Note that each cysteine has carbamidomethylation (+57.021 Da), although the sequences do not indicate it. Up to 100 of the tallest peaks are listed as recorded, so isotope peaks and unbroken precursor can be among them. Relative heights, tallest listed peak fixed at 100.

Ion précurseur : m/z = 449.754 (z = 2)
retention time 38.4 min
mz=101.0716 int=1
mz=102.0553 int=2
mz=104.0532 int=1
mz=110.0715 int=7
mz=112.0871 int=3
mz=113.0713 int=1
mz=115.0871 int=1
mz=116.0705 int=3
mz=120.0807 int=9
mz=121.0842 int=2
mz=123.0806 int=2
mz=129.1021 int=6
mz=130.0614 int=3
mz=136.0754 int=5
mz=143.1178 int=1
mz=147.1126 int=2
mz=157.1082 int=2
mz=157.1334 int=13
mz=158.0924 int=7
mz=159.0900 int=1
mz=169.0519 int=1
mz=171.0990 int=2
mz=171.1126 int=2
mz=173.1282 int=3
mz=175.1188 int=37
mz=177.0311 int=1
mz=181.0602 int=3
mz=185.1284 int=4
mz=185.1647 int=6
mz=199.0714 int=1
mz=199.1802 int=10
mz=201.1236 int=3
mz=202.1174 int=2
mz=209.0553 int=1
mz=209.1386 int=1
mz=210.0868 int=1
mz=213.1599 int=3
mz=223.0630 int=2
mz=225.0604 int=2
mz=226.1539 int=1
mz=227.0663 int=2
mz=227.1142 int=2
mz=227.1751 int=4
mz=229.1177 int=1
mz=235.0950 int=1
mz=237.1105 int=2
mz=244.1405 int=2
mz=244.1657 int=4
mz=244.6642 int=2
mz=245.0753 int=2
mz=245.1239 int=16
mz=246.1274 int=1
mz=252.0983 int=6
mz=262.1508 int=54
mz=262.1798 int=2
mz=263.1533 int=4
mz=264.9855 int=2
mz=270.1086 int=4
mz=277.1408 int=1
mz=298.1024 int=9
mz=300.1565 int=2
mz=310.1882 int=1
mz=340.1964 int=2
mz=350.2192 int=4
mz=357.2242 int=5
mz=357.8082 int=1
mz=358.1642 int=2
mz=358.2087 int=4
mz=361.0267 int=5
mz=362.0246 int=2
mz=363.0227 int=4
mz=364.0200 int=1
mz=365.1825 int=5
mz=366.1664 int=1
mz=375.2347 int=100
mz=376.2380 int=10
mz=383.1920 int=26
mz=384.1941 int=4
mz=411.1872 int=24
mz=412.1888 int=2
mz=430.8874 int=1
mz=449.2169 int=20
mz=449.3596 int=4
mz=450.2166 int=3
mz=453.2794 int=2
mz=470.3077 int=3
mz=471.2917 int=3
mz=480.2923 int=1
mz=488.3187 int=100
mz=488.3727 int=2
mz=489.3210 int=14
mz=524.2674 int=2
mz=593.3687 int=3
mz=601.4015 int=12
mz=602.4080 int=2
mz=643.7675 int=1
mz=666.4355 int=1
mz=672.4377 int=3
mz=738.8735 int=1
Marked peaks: 175.1188 y1 | 262.1508 y2 | 375.2347 y3 | 488.3187 y4 | 244.6642 y4++ | 601.4015 y5 | 672.4377 y6 | 227.0663 b2 | 298.1024 b3 | 411.1872 b4 | 524.2674 b5 | 157.1082 y1-H2O | 158.0924 y1-NH3 | 244.1405 y2-H2O | 245.1239 y2-NH3 | 357.2242 y3-H2O | 358.2087 y3-NH3 | 470.3077 y4-H2O | 471.2917 y4-NH3 | 209.0553 b2-H2O | 199.0714 a2 | 270.1086 a3 | 383.1920 a4 | 157.1334 int AL-CO | 173.1282 int LS-CO | 185.1284 int AL | 199.1802 int LL-CO | 201.1236 int LS | 227.1751 int LL | 300.1565 int DAL | 101.0716 immonium Q | 112.0871 immonium R-NH3 | 246.1274 y2-NH3 isotope | 263.1533 y2 isotope | 376.2380 y3 isotope | 384.1941 a4 isotope | 412.1888 b4 isotope | 489.3210 y4 isotope | 602.4080 y5 isotope
Putative peptide: [-17.0265]-QDALLLSR
Est. probability: 0.99
PTMs: cyclisation to pyroglutamate on the N-terminus
Formula: C39H67N11O13
Calculated monoisotopic mass: 897.4920 Da
Cleavages seen: 6 of 7
Neutral mass: 897.493 Da
Residues whose order the peaks leave open: Q1-D2

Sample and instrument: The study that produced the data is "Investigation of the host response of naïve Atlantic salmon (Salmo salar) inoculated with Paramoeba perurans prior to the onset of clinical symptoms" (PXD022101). Species of origin: Salmo salar. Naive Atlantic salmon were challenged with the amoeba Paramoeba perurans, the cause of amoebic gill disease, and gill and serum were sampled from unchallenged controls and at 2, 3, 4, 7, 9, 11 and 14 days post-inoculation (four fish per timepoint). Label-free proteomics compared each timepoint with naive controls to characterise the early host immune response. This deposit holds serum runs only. Experimental condition: material: blood serum. Proteolysis was carried out with trypsin. Tandem mass spectra were obtained on Q Exactive by means of HCD fragmentation.